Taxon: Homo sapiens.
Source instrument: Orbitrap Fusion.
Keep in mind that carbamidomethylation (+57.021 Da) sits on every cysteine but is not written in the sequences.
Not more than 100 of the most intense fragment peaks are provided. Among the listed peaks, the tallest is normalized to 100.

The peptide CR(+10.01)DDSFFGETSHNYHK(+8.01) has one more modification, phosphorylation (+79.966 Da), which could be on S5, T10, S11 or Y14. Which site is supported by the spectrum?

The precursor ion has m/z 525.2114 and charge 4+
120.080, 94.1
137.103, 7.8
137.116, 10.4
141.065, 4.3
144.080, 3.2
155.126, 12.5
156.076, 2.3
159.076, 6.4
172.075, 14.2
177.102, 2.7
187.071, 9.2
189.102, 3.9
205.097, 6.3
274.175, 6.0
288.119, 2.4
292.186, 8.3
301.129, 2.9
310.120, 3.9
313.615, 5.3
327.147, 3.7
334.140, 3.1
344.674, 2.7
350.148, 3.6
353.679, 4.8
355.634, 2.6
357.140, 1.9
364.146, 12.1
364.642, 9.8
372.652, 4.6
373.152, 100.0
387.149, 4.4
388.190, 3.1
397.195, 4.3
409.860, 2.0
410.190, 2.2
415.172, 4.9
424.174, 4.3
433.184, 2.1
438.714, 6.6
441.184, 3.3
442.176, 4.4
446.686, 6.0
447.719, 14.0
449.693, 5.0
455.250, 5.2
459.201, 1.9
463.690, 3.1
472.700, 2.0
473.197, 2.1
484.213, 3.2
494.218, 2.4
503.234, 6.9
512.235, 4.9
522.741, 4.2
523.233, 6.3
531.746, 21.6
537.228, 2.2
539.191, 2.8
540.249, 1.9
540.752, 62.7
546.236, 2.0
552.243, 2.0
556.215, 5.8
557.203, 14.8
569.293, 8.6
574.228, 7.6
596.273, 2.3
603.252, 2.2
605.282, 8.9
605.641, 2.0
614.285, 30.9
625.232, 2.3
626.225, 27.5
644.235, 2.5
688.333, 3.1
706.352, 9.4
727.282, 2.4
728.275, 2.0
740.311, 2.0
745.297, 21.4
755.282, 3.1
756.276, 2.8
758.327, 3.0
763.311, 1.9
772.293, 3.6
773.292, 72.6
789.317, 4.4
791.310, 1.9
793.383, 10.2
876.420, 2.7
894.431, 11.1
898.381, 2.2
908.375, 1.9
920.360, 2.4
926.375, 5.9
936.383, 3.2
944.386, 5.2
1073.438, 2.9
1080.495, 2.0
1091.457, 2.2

Agreement with y7^2 at 447.719, y9^2 at 540.752 and y10^2 at 614.285 is found for S5 but not for T10. The signal assigned to y7^2 at 447.719, y9^2 at 540.752 and y10^2 at 614.285 is compatible with S5 and not with S11. The fragment evidence, y7^2 at 447.719, y9^2 at 540.752 and y10^2 at 614.285, agrees with S5 but not with Y14. The peptide is CR(+10.01)DDS(+79.97)FFGETSHNYHK(+8.01), with the modification on S5.

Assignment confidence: confident
What each peak is: imm(F) 120.080, y1-H2O 137.116, y1 155.126, int. GE-CO 159.076, int. FG-CO 177.102, int. GE 187.071, int. FG 205.097, y2-H2O 274.175, int. GET 288.119, y2 292.186, int. YH 301.129, b2-NH3 310.120, b5-H3PO4^2 313.615, b2 327.147, int. FGE 334.140, y5^2 353.679, b6-H3PO4^2 387.149, y6-H2O^2 388.190, y6^2 397.195, y10^3 409.860, y10^3 M+1 410.190, int. HNY 415.172, y7-H2O^2 438.714, b3 442.176, y7^2 447.719, y3 455.250, y8-H2O^2 503.234, y9-H2O^2 531.746, b4-H2O 539.191, y9^2 540.752, b4 557.203, y4 569.293, y10-H2O^2 605.282, y10^2 614.285, b5-H3PO4 626.225, y5 706.352, b6-H3PO4 773.292, y6 793.383, y7-H2O 876.420, y7 894.431, b7-H3PO4 920.360, y9 1080.495